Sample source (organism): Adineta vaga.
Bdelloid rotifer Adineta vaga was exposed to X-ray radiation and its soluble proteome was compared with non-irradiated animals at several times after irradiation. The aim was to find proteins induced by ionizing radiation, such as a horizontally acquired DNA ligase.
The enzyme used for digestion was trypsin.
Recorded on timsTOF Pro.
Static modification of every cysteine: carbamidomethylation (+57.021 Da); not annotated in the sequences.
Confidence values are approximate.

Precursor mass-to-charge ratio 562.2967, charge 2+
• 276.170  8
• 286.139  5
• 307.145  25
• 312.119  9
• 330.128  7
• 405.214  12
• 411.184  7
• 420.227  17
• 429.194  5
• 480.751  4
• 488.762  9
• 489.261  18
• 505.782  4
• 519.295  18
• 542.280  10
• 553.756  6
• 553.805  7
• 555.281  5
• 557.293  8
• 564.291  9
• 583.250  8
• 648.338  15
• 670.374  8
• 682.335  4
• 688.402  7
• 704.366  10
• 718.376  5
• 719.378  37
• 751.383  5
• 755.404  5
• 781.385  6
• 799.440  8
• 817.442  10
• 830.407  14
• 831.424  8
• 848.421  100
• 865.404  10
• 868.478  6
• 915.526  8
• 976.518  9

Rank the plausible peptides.
FKEAEVLCK
Match confidence: almost certain, 99%

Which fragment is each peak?
b2 (276.170) | y2 (307.145) | internal EAE-H2O (312.119) | internal EAE (330.128) | b3 (405.214) | y3 (420.227) | y8^2 (488.762) | y4 (519.295) | y5 (648.338) | b6 (704.366) | y6 (719.378) | b7-H2O (799.440) | b7 (817.442) | y7-H2O (830.407) | y7 (848.421) | y8 (976.518)

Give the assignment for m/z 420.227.
m/z 420.227 is identified as y3, representing the last 3 residues (LCK), charge 1+.

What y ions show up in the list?
y2, y3, y4, y5, y6, y7 and y8.

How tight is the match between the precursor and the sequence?
The m/z calculates to 562.2944, so the error is +4.0 ppm.